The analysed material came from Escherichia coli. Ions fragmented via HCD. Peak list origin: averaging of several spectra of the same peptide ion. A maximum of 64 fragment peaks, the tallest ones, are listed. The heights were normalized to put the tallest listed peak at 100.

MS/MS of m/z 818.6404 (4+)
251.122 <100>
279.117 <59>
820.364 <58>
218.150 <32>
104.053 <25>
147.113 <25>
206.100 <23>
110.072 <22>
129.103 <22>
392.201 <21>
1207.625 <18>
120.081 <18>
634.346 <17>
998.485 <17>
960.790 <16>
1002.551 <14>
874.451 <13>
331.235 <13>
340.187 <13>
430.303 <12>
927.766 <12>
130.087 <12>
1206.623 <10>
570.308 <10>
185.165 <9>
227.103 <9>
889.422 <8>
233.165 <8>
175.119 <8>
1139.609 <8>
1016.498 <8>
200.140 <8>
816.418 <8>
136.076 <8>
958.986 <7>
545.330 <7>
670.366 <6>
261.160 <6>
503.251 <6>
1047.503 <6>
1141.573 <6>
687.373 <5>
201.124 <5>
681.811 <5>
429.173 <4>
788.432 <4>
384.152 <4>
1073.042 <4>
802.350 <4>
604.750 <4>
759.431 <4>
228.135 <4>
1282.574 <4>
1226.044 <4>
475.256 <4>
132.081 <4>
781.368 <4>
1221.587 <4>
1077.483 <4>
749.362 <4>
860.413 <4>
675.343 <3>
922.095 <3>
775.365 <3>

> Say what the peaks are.
mz,ion
147.11,y(1)
218.15,y(2)
331.24,y(3)
430.30,y(4)
545.33,y(5)
759.43,y(7)
874.45,y(8)
1002.55,y(9)
1139.61,y(10)
570.31,y(10) 2+
670.37,y(12) 2+
816.42,y(14) 2+
958.99,y(17) 2+
1016.50,y(18) 2+
1073.04,y(19) 2+
1141.57,y(20) 2+
1221.59,y(21) 2+
860.41,y(22) 3+
889.42,y(23) 3+
927.77,y(24) 3+
960.79,y(25) 3+
998.49,y(26) 3+
1047.50,y(27) 3+
279.12,b(2)
392.20,b(3)
129.10,y(1)-H2O
130.09,y(1)-NH3
200.14,y(2)-H2O
201.12,y(2)-NH3
251.12,a(2)
233.17,internal FL-CO
261.16,internal FL
475.26,internal FLVD
104.05,imm M
110.07,imm H
120.08,imm F
136.08,imm Y

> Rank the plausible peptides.
* MFLVDSHC[+57.0215]HLDGLDYESLHKDVDDVLAK | 0.99

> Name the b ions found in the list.
b2 and b3.